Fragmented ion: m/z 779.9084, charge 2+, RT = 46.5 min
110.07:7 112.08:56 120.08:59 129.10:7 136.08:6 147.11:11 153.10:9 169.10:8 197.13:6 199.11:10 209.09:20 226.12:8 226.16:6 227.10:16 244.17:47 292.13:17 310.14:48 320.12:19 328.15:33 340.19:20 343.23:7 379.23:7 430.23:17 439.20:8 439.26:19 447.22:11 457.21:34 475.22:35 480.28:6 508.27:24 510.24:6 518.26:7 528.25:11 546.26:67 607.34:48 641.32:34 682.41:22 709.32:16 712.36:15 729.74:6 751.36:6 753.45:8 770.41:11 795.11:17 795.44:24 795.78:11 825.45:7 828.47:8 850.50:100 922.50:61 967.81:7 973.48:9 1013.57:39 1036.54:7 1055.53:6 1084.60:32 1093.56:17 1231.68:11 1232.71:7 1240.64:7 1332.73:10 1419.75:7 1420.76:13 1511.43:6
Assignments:
a1: 112.08
imm F: 120.08
y1-H2O: 129.10
imm Y: 136.08
y1: 147.11
int PA: 169.10
int VP: 197.13
a2: 199.11
b2-H2O: 209.09
y2-H2O: 226.16
b2: 227.10
y2: 244.17
b3-H2O: 310.14
b3: 328.15
int PLE: 340.19
y3: 343.23
int PAPL: 379.23
int PLEV: 439.26
a4: 447.22
b4-H2O: 457.21
b4: 475.22
int PAPLE: 508.27
a5: 518.26
b5-H2O: 528.25
b5: 546.26
int PAPLEV: 607.34
y6: 682.41
b6: 709.32
y7: 753.45
y8: 850.50
y9: 1013.57
y10: 1084.60
y11: 1231.68
y13: 1419.75
Assignment: (+42.01)-PSTFAYPAPLEVPK, probability 0.99
PTMs: acetylation on the N-terminus | Molecular formula: C75H111N15O21 | Precursor mass error: -3.6 ppm | Share of listed intensity explained: 69% | Organism: Homo sapiens | Observed mass: 1557.802 Da

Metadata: Organism: Homo sapiens. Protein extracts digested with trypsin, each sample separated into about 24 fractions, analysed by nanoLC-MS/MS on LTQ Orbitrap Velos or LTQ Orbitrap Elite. Cleaved with trypsin. Frag. method: HCD.